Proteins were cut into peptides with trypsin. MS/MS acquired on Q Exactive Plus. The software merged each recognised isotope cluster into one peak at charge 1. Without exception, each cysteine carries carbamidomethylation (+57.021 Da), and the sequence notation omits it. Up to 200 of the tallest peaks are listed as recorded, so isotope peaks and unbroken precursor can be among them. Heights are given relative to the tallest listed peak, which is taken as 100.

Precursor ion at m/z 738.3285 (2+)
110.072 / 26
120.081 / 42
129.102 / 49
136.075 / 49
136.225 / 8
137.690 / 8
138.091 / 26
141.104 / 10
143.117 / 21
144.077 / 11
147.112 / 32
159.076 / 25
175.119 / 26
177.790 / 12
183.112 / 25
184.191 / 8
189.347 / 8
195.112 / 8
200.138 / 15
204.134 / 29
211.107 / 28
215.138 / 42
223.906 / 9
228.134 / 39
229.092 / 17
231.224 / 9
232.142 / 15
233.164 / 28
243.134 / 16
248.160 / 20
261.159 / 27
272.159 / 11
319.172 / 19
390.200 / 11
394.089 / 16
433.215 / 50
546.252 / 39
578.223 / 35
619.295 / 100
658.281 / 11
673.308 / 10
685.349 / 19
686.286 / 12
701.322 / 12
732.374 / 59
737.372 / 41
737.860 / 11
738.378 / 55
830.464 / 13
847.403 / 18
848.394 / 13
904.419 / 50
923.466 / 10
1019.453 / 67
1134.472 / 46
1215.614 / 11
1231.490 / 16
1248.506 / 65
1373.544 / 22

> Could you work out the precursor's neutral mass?
1474.642 Da. Working: subtract the proton mass 1.00728 from the m/z, then multiply by 2.

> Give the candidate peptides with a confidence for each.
{"LNNDDGDIWNSGR": "99%"}

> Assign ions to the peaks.
175.12: y1
200.14: a2
211.11: b2-17
228.13: b2
229.09: int. NN
232.14: y2
319.17: y3
433.22: y4
619.30: y5
732.37: y6
847.40: y7
904.42: y8
1019.45: y9
1134.47: y10
1231.49: y11-17
1248.51: y11

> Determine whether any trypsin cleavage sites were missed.
None.

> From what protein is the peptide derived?
alpha-L-rhamnosidase (Fjoh_4085, A5FCH3), residues 73 to 85.

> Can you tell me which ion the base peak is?
m/z 619.295 represents y5, namely the last 5 residues (WNSGR), charge 1+.

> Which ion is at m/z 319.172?
m/z 319.172 is due to y3, that is, the last 3 residues (SGR), charge 1+.